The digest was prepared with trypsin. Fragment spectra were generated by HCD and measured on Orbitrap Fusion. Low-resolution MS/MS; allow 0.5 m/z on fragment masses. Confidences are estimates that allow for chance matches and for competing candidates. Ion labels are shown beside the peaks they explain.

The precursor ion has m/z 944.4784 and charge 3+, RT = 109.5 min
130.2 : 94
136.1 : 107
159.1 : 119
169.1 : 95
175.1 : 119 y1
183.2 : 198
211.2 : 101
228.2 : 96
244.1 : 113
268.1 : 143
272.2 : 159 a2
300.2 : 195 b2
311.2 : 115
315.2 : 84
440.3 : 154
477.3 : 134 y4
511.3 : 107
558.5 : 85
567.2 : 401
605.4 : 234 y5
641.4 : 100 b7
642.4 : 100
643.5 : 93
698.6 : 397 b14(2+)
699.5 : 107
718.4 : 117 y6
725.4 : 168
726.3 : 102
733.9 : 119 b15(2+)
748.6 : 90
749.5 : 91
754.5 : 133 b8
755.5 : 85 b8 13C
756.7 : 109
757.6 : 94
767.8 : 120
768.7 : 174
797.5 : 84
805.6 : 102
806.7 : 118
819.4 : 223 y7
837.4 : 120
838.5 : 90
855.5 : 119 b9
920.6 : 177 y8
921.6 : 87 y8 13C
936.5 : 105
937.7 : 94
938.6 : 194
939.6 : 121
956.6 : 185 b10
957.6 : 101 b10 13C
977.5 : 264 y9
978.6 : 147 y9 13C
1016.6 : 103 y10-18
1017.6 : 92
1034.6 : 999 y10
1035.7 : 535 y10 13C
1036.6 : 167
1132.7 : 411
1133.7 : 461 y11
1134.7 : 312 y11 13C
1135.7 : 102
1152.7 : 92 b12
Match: WLVGGGALTTPVNEAMTVGGTTLQSQSR (near certain)
Modified residues: none
Molecular formula: C121H199N35O41S
Monoisotopic mass: 2830.4283 Da
Precursor error: -5.3 ppm
Bonds covered: 17 of 27
Neutral mass: 2830.413 Da